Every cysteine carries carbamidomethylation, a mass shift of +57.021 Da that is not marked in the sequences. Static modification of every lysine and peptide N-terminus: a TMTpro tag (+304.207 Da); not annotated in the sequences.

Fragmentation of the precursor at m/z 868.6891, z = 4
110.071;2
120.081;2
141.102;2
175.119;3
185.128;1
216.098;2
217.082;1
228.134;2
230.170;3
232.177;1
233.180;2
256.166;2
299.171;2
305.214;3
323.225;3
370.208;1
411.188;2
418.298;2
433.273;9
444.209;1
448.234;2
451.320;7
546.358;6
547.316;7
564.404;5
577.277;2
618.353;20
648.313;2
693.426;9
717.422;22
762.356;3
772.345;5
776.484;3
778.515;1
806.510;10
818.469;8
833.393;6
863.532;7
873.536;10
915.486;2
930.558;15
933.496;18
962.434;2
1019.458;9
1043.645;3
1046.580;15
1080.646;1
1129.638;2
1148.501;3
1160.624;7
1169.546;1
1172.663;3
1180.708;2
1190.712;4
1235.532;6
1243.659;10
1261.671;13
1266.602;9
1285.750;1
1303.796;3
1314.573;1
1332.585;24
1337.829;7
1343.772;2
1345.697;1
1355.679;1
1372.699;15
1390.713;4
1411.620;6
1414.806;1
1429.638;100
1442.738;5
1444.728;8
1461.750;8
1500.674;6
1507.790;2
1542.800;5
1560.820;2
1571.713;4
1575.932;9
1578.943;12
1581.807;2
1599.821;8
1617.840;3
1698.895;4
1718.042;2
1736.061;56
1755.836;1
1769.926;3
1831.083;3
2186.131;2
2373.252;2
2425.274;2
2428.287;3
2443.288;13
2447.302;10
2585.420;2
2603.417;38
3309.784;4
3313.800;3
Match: QNAVTDLNTEAVGVAIAAPPSEGEANAELCR
Chance of being right: 99%
Modified residues: only the fixed ones | Formula: C139[13C]7H240N40[15N]2O53S | Precursor mass error: +0.0 ppm | Intensity explained: 56% | Cleavages seen: 28 of 30
Marked peaks:
mz,ion
175.119,y1
448.234,y3
577.277,y4
648.313,y5
762.356,y6
833.393,y7
962.434,y8
1019.458,y9
1148.501,y10
1235.532,y11
1332.585,y12
1429.638,y13
1500.674,y14
1571.713,y15
1755.836,y17
433.273,b1
547.316,b2
618.353,b3
717.422,b4
818.469,b5
933.496,b6
1046.580,b7
1160.624,b8
1261.671,b9
1390.713,b10
1461.750,b11
1560.820,b12
1617.840,b13
1314.573,y12-H2O
1411.620,y13-H2O
915.486,b6-H2O
1243.659,b9-H2O
1372.699,b10-H2O
1444.728,b11-NH3
1542.800,b12-H2O
1599.821,b13-H2O
1698.895,b14-H2O
1769.926,b15-H2O
185.128,int AI
216.098,int NT
217.082,int TD
228.134,int LN
256.166,int VGV
411.188,int PPSE
444.209,int TDLN
305.214,intact tag

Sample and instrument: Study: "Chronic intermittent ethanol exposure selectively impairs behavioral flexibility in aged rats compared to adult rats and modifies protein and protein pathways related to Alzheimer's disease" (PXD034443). The sample was sourced from Rattus norvegicus. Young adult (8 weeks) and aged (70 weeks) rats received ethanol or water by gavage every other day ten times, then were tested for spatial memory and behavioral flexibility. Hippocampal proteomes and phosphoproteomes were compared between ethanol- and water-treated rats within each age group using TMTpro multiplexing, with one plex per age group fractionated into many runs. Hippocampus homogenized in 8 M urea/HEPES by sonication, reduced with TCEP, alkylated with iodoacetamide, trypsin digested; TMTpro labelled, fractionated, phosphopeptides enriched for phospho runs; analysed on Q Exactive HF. Experimental condition: material: hippocampus; time: aged (70 weeks old at start); tmt mix: ethanol gavage and water gavage rats; fraction: 14. Protease for the digest: trypsin. Spectra were acquired on Q Exactive HF.